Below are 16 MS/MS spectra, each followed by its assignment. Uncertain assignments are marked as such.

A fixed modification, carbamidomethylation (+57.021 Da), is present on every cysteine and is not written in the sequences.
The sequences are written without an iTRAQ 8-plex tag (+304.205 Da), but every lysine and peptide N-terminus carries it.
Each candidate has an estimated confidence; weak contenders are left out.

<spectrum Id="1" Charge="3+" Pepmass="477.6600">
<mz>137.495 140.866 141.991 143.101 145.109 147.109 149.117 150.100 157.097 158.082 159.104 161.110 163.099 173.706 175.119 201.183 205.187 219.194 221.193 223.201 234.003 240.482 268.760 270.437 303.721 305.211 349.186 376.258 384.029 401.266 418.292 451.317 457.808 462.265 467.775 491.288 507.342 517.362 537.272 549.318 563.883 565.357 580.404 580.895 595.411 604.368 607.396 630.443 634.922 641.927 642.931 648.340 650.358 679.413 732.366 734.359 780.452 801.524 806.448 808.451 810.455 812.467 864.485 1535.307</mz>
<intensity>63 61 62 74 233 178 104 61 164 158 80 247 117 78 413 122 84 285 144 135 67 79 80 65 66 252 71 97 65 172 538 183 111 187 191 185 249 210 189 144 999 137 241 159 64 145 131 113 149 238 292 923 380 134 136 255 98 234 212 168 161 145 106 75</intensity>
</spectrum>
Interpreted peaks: 175.12 is y1 +R; 801.52 is y4 +PKP; 401.27 is y4++; 457.81 is y5++ +I; 507.34 is y6++ +V; 418.29 is b1 +I; 517.36 is b2 +V; 630.44 is b3 +I; 580.40 is b5++ +PK; 305.21 is intact tag
ID: IVIPKPR, 60% / LVLPKPR, 10%
The I/L forms fit the peaks equally well.

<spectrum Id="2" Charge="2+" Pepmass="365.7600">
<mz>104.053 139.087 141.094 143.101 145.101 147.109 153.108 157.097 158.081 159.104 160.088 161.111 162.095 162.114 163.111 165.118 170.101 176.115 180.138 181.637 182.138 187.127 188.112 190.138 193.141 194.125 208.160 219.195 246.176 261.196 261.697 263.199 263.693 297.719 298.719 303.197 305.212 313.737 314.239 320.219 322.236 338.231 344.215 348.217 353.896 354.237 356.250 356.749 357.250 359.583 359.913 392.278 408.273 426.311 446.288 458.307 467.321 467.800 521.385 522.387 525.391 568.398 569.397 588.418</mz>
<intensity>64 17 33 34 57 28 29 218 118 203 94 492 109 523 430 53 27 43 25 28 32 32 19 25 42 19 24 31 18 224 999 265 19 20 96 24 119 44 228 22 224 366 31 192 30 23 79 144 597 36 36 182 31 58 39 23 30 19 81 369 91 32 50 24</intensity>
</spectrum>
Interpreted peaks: no ion series assigned
ID: not identified

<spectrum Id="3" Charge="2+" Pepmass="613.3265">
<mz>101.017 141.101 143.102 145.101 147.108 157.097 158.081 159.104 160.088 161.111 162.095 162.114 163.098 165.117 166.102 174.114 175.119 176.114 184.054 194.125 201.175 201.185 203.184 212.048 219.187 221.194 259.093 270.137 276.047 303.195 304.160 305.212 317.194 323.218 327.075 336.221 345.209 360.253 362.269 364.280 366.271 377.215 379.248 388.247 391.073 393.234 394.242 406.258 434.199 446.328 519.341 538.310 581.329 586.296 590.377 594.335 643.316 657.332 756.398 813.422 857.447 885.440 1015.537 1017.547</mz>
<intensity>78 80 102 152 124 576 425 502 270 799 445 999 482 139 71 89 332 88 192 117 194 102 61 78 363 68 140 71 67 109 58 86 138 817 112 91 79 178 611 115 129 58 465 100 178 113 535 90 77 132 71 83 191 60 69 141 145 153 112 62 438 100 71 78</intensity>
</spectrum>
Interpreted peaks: 175.12 is y1 +R; 304.16 is y2 +E; 406.26 is b1 +T; 519.34 is b2 +I; 590.38 is b3 +A; 643.32 is y6-CH4SO; 756.40 is y7-CH4SO; 581.33 is p-CH4SO++; 305.21 is intact tag
ID: TIANAM[Oxidation]ER, 65%

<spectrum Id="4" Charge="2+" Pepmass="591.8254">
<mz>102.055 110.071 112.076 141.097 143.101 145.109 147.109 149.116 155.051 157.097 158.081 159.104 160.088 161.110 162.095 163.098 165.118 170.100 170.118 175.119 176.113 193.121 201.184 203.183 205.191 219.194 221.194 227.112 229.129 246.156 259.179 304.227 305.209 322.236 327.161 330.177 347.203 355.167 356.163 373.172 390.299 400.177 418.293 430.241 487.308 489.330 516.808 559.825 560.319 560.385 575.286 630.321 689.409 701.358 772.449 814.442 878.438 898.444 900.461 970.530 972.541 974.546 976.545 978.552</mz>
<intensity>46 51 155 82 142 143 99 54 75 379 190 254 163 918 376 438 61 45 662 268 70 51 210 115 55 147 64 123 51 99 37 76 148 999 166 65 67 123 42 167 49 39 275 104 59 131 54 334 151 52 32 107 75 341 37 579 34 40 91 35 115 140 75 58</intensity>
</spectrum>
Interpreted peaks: 175.12 is y1 +R; 246.16 is y2 +A; 347.20 is y3 +T; 418.29 is b1 +L; 489.33 is b2 +A; 689.41 is b4 +AE; 229.13 is y2-NH3; 330.18 is y3-NH3; 430.24 is y4-CH4SO; 630.32 is y6-CH4SO; 701.36 is y7-CH4SO; 772.45 is b5-CH4SO; 390.30 is a1; 559.83 is p-CH4SO++; 102.06 is E immonium; 305.21 is intact tag
ID: LAAEM[Oxidation]TAR, 85%

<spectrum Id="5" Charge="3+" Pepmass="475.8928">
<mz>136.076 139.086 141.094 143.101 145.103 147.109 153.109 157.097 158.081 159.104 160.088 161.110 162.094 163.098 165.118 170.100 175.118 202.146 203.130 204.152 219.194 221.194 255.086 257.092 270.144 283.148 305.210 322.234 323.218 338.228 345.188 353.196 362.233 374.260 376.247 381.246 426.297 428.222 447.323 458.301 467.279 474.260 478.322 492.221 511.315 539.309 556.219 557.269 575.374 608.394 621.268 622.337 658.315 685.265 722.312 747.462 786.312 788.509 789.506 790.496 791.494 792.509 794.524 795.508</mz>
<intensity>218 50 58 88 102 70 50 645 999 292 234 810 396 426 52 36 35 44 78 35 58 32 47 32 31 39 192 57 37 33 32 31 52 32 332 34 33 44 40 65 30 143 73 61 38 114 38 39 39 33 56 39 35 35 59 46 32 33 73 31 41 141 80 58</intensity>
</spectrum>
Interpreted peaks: 175.12 is y1 +R; 556.22 is y4 +M[Oxidation]SM[Oxidation]; 685.27 is y5 +E; 786.31 is y6 +T; 376.25 is b1 +A; 539.31 is b2 +Y; 345.19 is y3-CH4SO; 492.22 is y4-CH4SO; 722.31 is y6-CH4SO; 511.32 is a2; 136.08 is Y immonium; 305.21 is intact tag
ID: AYTTEM[Oxidation]SM[Oxidation]R, 65%

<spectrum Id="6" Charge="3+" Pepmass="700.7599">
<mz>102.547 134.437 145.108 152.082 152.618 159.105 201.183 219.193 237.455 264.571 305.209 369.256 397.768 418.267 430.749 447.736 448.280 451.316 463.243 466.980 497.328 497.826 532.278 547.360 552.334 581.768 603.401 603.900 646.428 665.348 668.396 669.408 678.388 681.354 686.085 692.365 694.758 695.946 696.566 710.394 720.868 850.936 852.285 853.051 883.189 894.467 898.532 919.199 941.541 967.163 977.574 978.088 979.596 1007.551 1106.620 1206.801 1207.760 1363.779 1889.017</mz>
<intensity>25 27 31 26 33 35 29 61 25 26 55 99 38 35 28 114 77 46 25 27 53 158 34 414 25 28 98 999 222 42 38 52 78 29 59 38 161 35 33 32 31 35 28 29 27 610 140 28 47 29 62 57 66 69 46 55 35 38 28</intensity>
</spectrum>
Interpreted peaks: 710.39 is y6; 894.47 is y8 +PS; 447.74 is y8++; 1007.55 is y9 +I; 1106.62 is y10 +V; 1363.78 is y13 +GTV; 369.26 is b1++ +K; 397.77 is b2++ +G; 497.83 is b4++ +TV; 547.36 is b5++ +V; 1206.80 is b6 +I; 603.90 is b6++; 695.95 is b8++ +PS; 692.37 is y6-H2O; 694.76 is p-H2O+++
ID: KGTVVIPSITYSAR, 90%

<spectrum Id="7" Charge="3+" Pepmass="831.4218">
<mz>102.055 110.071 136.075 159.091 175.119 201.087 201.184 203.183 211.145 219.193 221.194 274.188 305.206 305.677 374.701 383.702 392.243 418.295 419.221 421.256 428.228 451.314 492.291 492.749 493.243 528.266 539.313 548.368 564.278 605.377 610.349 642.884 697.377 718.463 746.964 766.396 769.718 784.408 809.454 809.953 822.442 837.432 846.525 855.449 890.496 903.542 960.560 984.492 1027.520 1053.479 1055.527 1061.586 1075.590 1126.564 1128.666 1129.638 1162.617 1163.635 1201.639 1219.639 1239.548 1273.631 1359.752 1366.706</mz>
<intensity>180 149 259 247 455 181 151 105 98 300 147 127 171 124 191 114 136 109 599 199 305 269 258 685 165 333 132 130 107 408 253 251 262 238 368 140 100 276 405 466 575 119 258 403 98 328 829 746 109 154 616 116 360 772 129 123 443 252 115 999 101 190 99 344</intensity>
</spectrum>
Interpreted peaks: no ion series assigned
ID: no confident match

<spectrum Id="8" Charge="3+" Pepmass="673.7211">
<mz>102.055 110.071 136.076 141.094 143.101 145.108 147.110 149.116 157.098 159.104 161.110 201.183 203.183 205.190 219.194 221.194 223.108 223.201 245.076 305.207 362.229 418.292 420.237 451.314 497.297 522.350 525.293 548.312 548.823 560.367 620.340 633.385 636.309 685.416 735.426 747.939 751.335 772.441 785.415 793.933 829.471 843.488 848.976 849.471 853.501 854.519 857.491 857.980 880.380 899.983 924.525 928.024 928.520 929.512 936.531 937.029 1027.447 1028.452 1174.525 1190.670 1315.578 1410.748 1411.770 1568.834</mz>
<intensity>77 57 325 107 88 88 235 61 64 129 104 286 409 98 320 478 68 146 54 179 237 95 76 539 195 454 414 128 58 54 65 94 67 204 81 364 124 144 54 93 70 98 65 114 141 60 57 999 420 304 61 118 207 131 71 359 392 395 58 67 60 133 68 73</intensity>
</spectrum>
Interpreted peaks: 451.31 is y1 +K; 685.42 is y3 +SF; 853.50 is y5 +PA; 924.53 is y6 +A; 747.94 is y11++; 829.47 is y12++ +Y; 362.23 is b1 +G; 525.29 is b2 +Y; 735.43 is b4 +PI; 548.31 is b7++ +GFR; 1568.83 is b12; 497.30 is a2; 136.08 is Y immonium
ID: GYPIGFRAPASFK, 75%

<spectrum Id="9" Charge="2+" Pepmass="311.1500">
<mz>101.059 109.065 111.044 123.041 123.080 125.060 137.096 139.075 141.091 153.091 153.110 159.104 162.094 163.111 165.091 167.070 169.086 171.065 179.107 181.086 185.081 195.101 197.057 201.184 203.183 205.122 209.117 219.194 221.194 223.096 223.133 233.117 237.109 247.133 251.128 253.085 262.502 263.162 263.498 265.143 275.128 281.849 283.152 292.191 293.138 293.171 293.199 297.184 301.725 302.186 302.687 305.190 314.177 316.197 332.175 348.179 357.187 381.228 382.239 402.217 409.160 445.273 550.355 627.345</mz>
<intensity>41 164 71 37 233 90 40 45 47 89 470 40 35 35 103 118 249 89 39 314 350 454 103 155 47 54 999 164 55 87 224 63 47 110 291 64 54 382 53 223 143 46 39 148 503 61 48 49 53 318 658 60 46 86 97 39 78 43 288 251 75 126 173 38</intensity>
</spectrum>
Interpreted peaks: no ion series assigned
ID: no confident match

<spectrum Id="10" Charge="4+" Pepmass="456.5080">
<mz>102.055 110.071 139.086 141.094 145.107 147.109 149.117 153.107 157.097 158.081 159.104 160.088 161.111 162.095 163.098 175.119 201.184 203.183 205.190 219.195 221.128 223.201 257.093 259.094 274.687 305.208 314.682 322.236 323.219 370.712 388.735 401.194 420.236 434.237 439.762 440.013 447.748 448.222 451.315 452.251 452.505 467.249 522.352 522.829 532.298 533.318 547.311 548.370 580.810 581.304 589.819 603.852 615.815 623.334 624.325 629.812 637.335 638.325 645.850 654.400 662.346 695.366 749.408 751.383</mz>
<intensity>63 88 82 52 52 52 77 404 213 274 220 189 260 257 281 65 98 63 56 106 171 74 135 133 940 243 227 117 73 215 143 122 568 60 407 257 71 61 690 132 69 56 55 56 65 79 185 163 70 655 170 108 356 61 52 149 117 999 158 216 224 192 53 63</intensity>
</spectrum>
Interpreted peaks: 451.32 is y1 +K; 548.37 is y2 +P; 274.69 is y2++; 645.85 is y8++; 420.24 is b1 +D; 533.32 is b2 +I; 467.25 is b5++ +EDR; 581.30 is b7++ +ID; 638.33 is b8++ +N; 637.34 is y8-NH3++; 629.81 is b8-NH3++; 452.25 is p-NH3++++; 102.06 is E immonium; 452.51 is p-NH3++++ iso1
ID: DIEDRIDNPK, 85%

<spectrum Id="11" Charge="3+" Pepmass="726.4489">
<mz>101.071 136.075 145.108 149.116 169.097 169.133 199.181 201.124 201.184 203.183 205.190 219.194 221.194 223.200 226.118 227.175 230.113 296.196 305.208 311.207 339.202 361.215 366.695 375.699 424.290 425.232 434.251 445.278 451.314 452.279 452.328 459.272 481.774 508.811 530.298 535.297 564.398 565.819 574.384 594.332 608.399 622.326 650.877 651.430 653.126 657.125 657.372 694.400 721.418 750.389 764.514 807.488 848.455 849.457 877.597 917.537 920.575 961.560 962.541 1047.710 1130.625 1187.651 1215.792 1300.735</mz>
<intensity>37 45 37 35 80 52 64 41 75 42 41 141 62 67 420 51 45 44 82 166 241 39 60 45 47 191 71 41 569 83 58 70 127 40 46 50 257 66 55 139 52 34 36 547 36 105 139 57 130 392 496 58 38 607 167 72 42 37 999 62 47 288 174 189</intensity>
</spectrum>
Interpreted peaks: 451.31 is y1 +K; 694.40 is y3 +NE; 807.49 is y4 +L; 920.58 is y5 +L; 574.38 is b3 +AVV; 721.42 is b4 +M[Oxidation]; 917.54 is b6 +PV; 452.28 is y5-NH3++; 508.81 is y6-NH3++; 101.07 is Q immonium
ID: AVVM[Oxidation]PVVQILLNEK, 75% / QTSQVLPAGLILSIK isolated at M+1, 5%
Another sequence also explains some of the peaks.

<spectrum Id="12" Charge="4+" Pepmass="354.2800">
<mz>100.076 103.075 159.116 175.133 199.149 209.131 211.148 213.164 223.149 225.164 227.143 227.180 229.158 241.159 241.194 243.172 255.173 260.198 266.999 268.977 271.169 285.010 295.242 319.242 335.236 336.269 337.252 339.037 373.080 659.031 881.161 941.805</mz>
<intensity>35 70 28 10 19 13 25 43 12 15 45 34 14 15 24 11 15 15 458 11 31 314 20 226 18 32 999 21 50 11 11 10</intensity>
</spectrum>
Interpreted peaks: no ion series assigned
ID: no confident match

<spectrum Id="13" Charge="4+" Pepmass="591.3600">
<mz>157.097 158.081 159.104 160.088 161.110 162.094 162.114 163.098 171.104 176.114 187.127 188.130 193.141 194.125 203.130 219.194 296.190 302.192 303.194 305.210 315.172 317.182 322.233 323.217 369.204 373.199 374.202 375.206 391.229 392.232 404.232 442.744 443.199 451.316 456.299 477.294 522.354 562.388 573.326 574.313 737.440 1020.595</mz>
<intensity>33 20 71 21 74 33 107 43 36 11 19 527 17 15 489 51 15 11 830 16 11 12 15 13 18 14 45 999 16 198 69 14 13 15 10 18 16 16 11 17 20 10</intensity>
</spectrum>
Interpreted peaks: no ion series assigned
ID: unidentified

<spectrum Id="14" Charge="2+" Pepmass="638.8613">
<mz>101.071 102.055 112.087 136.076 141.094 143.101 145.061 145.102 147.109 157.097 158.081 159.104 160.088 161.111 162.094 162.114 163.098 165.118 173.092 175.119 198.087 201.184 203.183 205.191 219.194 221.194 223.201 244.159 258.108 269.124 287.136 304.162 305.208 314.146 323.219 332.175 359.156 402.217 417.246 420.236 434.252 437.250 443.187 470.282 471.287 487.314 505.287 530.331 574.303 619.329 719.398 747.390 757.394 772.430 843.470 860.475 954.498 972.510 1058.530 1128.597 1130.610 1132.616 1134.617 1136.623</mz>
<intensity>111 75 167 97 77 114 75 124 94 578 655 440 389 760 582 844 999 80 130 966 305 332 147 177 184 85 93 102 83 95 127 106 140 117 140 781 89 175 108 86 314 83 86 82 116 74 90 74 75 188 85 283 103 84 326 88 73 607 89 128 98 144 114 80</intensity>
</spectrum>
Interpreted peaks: 175.12 is y1 +R; 772.43 is y7; 843.47 is y8 +A; 434.25 is b1 +E; 505.29 is b2 +A; 619.33 is b3 +N; 102.06 is E immonium; 112.09 is R-NH3 immonium
ID: EANIPSSVR, 35%

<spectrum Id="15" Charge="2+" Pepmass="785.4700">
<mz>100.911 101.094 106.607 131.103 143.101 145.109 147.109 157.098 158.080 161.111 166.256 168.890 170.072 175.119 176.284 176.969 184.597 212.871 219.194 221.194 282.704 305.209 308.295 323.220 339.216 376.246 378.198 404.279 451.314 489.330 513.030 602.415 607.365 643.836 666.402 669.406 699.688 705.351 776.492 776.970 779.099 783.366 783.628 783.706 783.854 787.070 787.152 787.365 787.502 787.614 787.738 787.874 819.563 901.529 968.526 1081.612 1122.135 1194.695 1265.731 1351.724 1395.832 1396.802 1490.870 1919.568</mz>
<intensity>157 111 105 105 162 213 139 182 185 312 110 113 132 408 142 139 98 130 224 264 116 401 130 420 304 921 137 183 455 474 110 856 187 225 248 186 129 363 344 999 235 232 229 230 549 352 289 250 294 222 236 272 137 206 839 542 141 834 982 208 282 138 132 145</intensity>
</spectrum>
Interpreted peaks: 175.12 is y1 +R; 669.41 is y6; 968.53 is y9 +GNQ; 1081.61 is y10 +L; 1194.70 is y11 +L; 376.25 is b1 +A; 489.33 is b2 +L; 602.42 is b3 +L; 901.53 is b6 +GNQ; 1395.83 is b11; 1265.73 is b10-NH3; 776.97 is p-NH3++
ID: ALLGNQGPQVLR, 60%

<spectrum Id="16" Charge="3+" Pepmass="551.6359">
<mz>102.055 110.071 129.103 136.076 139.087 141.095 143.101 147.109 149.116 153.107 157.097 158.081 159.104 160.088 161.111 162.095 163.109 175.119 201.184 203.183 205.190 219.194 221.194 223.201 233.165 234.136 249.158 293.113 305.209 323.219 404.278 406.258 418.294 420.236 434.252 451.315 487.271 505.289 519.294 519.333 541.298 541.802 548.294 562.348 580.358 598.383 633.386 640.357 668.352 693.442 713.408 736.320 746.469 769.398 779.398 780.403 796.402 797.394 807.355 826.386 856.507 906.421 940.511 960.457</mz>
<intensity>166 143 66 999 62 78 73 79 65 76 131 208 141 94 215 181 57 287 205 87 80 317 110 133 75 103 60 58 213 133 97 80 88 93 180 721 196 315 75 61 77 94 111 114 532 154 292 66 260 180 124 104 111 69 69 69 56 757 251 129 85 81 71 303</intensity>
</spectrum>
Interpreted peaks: 451.32 is y1 +K; 580.36 is y2 +E; 693.44 is y3 +L; 856.51 is y4 +Y; 434.25 is b1 +E; 505.29 is b2 +A; 668.35 is b3 +Y; 797.39 is b4 +E; 960.46 is b5 +Y; 562.35 is y2-H2O; 406.26 is a1; 640.36 is a3; 769.40 is a4; 293.11 is int(YE); 102.06 is E immonium; 136.08 is Y immonium; 305.21 is intact tag
ID: EAYEYLEK, 98%

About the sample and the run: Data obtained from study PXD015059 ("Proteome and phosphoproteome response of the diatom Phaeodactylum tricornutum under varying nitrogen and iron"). Organism(s): Phaeodactylum tricornutum. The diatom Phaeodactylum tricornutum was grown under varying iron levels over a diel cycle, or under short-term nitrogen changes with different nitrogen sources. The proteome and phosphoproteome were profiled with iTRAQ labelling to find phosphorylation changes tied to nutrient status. Protein digestion was performed with trypsin. MS/MS acquired on LTQ Orbitrap Velos.